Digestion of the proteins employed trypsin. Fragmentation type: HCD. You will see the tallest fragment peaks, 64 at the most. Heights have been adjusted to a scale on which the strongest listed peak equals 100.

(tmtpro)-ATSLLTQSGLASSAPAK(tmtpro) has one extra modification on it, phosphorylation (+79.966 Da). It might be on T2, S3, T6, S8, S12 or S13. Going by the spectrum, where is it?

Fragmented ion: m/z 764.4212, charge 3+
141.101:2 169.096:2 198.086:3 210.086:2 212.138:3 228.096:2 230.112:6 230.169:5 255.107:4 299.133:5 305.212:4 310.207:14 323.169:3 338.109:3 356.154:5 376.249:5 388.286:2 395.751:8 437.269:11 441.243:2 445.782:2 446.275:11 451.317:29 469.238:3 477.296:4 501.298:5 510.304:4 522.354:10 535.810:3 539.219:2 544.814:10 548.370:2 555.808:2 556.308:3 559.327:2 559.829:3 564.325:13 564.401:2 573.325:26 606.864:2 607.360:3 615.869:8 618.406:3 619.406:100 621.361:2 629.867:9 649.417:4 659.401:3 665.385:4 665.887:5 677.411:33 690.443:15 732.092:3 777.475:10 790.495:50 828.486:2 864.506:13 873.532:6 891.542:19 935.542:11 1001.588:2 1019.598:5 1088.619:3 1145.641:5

So it is S8: (tmtpro)-ATSLLTQS(ph)GLASSAPAK(tmtpro). b6 at 891.542 and b7 at 1019.598 can be matched with the modification on S8, but not with it on T6. The signal assigned to y6 at 864.506 and y7 at 935.542 is compatible with S8 and not with S12. Evidence: b4 at 677.411, b5 at 790.495 and b6 at 891.542. Fits S8. Does not fit S3.

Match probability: 99%
Explained peaks: 619.406 (y3); 790.495 (b5); 677.411 (b4); 451.317 (y1); 891.542 (b6); 690.443 (y4); 310.207 (y3^2); 864.506 (y6); 564.325 (b3); 935.542 (y7); 522.354 (y2); 777.475 (y5); 544.814 (y9-17^2); 230.112 (int TQ); 873.532 (b6-18); 1019.598 (b7); 1145.641 (b9-98); 376.249 (b1); 305.212 (intact tag); 649.417 (a4); 477.296 (b2); 659.401 (b4-18); 1088.619 (b8-98); 338.109 (int S(ph)GL); 1001.588 (b7-18); 169.096 (int AP); 141.101 (int AP-28)